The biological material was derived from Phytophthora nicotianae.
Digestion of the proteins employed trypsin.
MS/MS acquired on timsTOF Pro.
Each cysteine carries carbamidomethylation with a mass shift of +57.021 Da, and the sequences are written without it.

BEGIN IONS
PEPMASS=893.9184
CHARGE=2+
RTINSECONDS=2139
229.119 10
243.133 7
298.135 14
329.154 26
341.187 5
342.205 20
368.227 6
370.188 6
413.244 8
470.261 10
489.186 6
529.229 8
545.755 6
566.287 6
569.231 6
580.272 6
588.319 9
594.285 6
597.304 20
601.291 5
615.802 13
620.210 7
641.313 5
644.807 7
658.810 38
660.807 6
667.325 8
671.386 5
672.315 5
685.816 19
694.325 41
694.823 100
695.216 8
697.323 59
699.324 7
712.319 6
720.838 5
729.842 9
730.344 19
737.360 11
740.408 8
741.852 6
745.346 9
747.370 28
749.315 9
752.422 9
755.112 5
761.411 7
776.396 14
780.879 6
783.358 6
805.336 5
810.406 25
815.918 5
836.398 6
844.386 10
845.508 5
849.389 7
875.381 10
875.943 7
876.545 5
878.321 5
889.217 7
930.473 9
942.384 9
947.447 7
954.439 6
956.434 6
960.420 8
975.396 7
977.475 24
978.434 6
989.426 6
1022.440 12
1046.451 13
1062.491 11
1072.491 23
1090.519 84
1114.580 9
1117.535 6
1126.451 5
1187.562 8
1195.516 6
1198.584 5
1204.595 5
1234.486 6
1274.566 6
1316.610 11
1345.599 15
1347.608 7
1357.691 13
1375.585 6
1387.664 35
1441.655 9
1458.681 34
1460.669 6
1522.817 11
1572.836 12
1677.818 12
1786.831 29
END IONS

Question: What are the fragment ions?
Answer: y2+ at 329.154 | y6+ at 697.323 | y7+ at 810.406 | b2+ at 229.119 | b3+ at 342.205 | b4+ at 413.244 | b5+ at 470.261 | b7+ at 747.370 | b10+ at 1090.519 | b11+ at 1187.562 | b12+ at 1316.610 | b13+ at 1387.664 | b14+ at 1458.681 | y9-H2O+ at 1022.440 | b7-NH3+ at 730.344 | b8-H2O+ at 844.386 | b10-H2O+ at 1072.491 | b14-NH3+ at 1441.655 | precursor+ at 1786.831

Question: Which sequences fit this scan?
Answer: DIIAGNYDDLPEAAFY (99%)